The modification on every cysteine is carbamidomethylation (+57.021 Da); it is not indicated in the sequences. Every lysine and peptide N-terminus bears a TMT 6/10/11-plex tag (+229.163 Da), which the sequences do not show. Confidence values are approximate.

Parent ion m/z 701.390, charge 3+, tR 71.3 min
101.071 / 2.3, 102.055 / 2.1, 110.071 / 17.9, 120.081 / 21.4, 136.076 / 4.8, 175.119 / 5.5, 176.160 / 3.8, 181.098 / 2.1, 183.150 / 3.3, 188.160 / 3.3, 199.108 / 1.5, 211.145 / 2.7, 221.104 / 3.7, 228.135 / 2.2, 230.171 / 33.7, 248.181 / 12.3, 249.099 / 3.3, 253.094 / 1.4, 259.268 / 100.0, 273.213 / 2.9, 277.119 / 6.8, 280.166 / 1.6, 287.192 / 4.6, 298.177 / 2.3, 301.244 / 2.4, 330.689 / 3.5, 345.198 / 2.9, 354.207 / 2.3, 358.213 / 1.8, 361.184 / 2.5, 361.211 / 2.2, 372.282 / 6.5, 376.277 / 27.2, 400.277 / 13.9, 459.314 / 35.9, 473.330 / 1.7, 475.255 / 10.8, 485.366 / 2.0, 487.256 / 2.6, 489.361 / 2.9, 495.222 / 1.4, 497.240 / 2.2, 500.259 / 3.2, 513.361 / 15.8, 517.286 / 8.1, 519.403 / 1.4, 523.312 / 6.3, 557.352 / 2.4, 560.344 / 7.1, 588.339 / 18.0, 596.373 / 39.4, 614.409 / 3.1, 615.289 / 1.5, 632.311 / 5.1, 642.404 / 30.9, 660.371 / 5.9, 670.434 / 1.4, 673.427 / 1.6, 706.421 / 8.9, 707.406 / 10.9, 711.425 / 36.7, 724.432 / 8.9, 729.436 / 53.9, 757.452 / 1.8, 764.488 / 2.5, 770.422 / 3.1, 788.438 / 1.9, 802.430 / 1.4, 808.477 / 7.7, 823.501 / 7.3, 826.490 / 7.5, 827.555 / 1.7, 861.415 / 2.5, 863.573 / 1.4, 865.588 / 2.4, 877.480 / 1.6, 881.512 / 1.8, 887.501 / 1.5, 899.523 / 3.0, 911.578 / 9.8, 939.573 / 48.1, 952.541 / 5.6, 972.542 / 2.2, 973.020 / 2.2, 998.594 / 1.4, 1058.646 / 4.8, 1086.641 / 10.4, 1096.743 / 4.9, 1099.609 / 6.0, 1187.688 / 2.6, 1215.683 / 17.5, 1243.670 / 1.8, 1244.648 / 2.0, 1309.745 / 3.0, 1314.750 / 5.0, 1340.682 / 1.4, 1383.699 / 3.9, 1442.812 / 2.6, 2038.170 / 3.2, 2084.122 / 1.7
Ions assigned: 729.436 = b5 | 939.573 = b7 | 596.373 = y3-CH4SO | 711.425 = b5-H2O | 459.314 = y2-CH4SO | 230.171 = intact tag | 642.404 = b4 | 376.277 = y1 | 120.081 = immonium F | 110.071 = immonium H | 1215.683 = b9 | 513.361 = b3 | 400.277 = b2 | 1086.641 = b8 | 911.578 = a7 | 724.432 = y4-CH4SO | 808.477 = b6-H2O | 826.490 = b6 | 823.501 = y5-CH4SO | 277.119 = internal-FE | 372.282 = a2 | 523.312 = y2 | 1099.609 = y7-CH4SO | 660.371 = y3 | 952.541 = y6-CH4SO | 1314.750 = b10 | 1058.646 = a8 | 287.192 = b1 | 330.689 = y3++ | 183.150 = internal-PL-CO | 500.259 = y6-NH3++ | 614.409 = a4 | 770.422 = y4-H2O | 1309.745 = y9-CH4SO | 211.145 = internal-PL | 1187.688 = a9 | 487.256 = internal-PLFE | 1442.812 = b11 | 101.071 = immonium Q | 298.177 = internal-SPL | 228.135 = internal-VQ | 102.055 = immonium E | 485.366 = a3 | 788.438 = y4 | 358.213 = internal-PLF | 280.166 = internal-SPL-H2O | 887.501 = y5
Candidate peptides: {"GIIESPLFEVQHM[Oxidation]K": "strong, 90%"}
Monoisotopic mass: 2101.1647 Da; Matched intensity: 65%; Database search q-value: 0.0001; Protein: Probable D-serine dehydratase (dsdA, P54555); Position in protein: 74-87; Taxon: Bacillus subtilis; Residues the ladder does not order: none

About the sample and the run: organism=Bacillus subtilis PY79. Conditions of this sample: strain: PY79; material: mature spores; extract: high pH reversed-phase peptide fraction; fraction: 5. The peptides come from proteins digested with trypsin. Measured on Orbitrap Fusion.